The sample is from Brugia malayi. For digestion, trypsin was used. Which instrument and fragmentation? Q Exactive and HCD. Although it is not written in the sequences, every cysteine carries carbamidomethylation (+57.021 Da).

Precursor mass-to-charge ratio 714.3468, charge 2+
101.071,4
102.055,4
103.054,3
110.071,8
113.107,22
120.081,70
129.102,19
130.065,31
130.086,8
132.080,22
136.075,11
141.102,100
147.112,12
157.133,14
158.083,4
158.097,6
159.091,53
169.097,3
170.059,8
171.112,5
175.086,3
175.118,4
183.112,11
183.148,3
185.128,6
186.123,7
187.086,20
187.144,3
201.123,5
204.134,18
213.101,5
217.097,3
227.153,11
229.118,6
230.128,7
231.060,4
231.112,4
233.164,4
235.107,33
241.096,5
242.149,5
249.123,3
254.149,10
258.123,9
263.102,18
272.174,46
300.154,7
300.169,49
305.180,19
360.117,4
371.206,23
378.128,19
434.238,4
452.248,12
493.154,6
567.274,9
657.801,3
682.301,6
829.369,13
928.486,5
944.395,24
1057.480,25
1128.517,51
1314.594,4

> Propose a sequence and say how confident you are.
1) IWALDFDDFTGK [confident, 99%]

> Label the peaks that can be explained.
immonium F at 120.08, y_1-H2O at 129.10, y_1-NH3 at 130.09, y_1 at 147.11, internal AL-CO at 157.13, immonium W at 159.09, internal AL at 185.13, y_2-H2O at 186.12, internal LD-CO at 201.12, y_2 at 204.13, internal LD at 229.12, internal WA-CO at 230.13, internal DD at 231.06, internal FT-H2O at 231.11, internal DF-CO at 235.11, internal FT at 249.12, internal WA at 258.12, internal DF at 263.10, a_2 at 272.17, internal ALD at 300.15, b_2 at 300.17, y_3 at 305.18, b_3 at 371.21, internal DFD at 378.13, y_4-H2O at 434.24, y_4 at 452.25, internal DFDD at 493.15, y_5 at 567.27, y_11 2+ at 657.80, y_6 at 682.30, y_7 at 829.37, y_8 at 944.40, y_9 at 1057.48, y_10 at 1128.52, y_11 at 1314.59